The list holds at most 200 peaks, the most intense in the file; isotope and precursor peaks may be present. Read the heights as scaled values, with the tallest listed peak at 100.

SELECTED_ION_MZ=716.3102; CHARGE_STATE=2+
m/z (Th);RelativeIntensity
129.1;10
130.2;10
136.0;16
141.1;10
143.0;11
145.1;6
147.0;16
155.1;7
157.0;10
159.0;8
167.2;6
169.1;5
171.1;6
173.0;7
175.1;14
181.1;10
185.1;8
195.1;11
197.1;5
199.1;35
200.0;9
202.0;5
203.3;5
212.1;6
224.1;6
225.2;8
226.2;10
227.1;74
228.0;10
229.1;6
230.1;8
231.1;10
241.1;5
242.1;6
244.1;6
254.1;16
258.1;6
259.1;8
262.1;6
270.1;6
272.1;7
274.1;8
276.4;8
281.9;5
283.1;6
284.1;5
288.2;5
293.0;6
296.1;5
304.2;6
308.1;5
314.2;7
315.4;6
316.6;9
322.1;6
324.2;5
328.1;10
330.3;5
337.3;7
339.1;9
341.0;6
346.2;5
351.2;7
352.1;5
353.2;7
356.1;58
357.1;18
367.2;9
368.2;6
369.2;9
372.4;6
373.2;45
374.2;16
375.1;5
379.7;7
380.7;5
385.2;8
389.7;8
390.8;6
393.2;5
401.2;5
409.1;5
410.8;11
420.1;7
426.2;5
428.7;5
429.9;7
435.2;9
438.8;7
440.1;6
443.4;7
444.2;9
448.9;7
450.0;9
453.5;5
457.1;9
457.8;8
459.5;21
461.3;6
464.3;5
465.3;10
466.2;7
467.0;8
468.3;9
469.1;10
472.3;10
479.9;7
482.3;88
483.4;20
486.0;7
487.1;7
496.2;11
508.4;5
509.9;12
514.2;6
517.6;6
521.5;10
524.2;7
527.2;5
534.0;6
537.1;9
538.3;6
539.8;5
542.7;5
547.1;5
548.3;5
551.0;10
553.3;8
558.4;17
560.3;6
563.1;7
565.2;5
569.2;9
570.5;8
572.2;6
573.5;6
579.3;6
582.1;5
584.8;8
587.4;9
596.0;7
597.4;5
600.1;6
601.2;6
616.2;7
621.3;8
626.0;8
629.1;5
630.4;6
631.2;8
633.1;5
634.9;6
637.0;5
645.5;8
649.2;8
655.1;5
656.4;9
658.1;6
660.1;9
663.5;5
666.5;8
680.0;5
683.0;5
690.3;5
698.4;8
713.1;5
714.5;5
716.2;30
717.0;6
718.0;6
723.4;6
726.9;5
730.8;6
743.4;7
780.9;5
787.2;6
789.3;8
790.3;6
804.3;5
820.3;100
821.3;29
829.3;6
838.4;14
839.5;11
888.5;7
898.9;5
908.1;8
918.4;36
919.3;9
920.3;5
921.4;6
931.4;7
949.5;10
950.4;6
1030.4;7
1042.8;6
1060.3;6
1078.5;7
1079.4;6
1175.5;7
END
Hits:
1. ASPEEPGDS(ph)PPLR: 99%
Molecular formula: C57H91N16O25P
Theoretical neutral mass: 1430.6079 Da
Error: -1.4 ppm
Cleavages seen: 6 of 12
Protein match: Sterol regulatory element-binding protein cleavage-activating protein (Scap, Q6GQT6)
Residues: 842-854
Annotation:
* 175.1 = y1+
* 288.2 = y2+
* 482.3 = y4+
* 649.2 = y5+
* 918.4 = y8+
* 159.0 = b2+
* 514.2 = b5+
* 157.0 = y1-H2O+
* 465.3 = y4-NH3+
* 723.4 = y7-H3PO4+
* 820.3 = y8-H3PO4+
* 1078.5 = y10-H3PO4+
* 1175.5 = y11-H3PO4+
* 141.1 = b2-H2O+
* 496.2 = b5-H2O+
* 367.2 = y3-H2O+ or b4-H2O+
* 385.2 = b4+ or y3+
* 949.5 = y9-H3PO4+ or b10-H3PO4+
* 483.4 = y4+ isotope
* 919.3 = y8+ isotope
* 1079.4 = y10-H3PO4+ isotope

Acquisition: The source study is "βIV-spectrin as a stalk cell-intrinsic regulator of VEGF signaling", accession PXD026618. The sample was sourced from Mus musculus. Experimental condition: material: endothelial cells; extract: phosphopeptide enrichment, Fe-NTA. Instrument | Orbitrap Fusion Lumos. MS2 resolution: low (0.5 m/z tolerance).